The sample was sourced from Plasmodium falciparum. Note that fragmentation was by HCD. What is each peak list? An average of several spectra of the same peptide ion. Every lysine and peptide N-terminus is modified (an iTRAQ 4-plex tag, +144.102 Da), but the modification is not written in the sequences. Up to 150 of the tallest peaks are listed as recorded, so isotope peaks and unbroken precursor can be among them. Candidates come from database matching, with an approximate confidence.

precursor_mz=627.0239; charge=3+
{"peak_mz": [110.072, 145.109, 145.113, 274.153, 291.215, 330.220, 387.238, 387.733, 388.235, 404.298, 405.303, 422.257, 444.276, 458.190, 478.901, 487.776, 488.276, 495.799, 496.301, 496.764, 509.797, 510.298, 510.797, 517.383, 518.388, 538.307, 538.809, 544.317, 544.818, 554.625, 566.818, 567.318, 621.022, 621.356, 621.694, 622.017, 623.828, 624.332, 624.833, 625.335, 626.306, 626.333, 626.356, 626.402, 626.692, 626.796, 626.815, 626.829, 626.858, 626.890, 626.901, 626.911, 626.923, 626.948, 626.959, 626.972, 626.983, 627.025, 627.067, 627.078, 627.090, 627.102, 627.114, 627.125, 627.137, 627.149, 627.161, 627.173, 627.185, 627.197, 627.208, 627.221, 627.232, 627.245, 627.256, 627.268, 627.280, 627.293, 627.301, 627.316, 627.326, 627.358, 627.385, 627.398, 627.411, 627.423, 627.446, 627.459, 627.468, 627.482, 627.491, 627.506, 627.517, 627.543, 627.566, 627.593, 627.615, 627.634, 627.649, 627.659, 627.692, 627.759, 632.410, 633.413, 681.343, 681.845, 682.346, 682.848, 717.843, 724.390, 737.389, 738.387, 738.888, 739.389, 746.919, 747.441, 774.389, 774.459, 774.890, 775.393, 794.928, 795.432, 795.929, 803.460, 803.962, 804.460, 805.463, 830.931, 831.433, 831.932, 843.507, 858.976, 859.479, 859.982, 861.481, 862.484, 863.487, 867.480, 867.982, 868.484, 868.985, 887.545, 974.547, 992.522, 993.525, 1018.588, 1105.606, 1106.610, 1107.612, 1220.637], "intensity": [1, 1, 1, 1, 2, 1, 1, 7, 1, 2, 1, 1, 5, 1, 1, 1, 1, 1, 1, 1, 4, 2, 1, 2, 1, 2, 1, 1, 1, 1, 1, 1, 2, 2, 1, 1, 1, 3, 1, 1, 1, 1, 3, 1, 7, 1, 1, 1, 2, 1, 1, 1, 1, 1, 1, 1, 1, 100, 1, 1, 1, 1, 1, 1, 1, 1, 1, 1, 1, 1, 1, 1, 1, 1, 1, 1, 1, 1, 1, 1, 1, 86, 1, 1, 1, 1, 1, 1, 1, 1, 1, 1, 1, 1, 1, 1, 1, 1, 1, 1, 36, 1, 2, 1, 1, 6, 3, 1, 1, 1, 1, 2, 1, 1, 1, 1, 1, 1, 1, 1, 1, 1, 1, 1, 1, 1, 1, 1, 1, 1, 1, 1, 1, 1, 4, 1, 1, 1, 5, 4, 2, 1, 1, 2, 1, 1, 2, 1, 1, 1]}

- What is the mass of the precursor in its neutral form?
  From (m/z − 1.00728) × 3 we get 1878.050 Da.

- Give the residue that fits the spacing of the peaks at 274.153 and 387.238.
  The two peaks differ by 113.085; this matches leucine or isoleucine (L/I), residue mass 113.084.

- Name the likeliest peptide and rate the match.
  EIKDLMGGDDLIK (prob. 99%)

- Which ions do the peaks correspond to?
    145.109 whole tag
  274.153 b1
  291.215 y1
  330.220 b3(2+)
  387.238 b2
  387.733 b4(2+)
  388.235 internal-KD
  404.298 y2
  405.303 y2 13C
  444.276 b5(2+)
  496.764 y8(2+)
  509.797 b6(2+)
  510.298 b6(2+) 13C
  510.797 b6(2+) 13C2
  517.383 y3
  518.388 y3 13C
  538.307 b7(2+)
  538.809 b7(2+) 13C
  566.818 b8(2+)
  567.318 b8(2+) 13C
  621.022 prec-18(3+)
  621.356 prec-18(3+) 13C
  621.694 prec-18(3+) 13C2
  624.332 b9(2+)
  624.833 b9(2+) 13C
  625.335 b9(2+) 13C2
  627.025 prec(3+)
  632.410 y4
  633.413 y4 13C
  681.845 b10(2+)
  682.346 b10(2+) 13C
  682.848 b10(2+) 13C2
  738.387 b11(2+)
  738.888 b11(2+) 13C
  739.389 b11(2+) 13C2
  746.919 y11(2+)
  747.441 y5
  774.459 b4
  794.928 b12(2+)
  795.432 b12(2+) 13C
  795.929 b12(2+) 13C2
  803.460 y12(2+)
  803.962 y12(2+) 13C
  804.460 y12(2+) 13C2
  861.481 y7
  862.484 y7 13C
  863.487 y7 13C2
  887.545 b5
  992.522 y8
  993.525 y8 13C
  1018.588 b6
  1105.606 y9
  1106.610 y9 13C
  1107.612 y9 13C2
  1220.637 y10

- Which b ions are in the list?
  b1, b2, b3, b4, b5, b6, b7, b8, b9, b10, b11 and b12.

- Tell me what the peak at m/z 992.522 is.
  The ion observed at m/z 992.522 is y8. It represents the last 8 residues (MGGDDLIK), charge 1+.

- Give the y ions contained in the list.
  y1, y2, y3, y4, y5, y7, y8, y9, y10, y11 and y12.